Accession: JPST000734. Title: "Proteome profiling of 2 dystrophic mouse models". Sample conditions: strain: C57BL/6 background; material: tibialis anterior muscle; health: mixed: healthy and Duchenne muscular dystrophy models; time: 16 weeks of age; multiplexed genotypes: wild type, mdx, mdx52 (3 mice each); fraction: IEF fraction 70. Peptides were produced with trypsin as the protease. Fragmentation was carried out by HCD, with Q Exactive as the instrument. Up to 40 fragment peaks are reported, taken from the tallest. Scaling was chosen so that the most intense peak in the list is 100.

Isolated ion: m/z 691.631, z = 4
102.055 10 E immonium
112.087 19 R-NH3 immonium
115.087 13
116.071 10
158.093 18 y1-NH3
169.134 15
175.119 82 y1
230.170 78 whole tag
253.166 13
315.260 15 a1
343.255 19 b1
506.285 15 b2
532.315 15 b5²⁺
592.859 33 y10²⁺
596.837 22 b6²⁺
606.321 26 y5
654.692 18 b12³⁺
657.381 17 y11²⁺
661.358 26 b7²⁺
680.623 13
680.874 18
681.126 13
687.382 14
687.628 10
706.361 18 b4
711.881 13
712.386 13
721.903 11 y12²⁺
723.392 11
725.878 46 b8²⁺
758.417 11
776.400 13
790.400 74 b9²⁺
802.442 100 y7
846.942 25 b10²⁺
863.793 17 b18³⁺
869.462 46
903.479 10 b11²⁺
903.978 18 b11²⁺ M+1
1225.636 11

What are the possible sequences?
1. (+229.16)-IM(+31.99)AEK(+229.16)EEEELLRPVTTTQR	0.90

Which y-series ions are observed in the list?
y1, y5, y7, y10, y11 and y12.

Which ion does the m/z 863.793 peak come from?
m/z 863.793 represents b18³⁺, namely the first 18 residues (IMAEKEEEELLRPVTTTQ), charge 3+.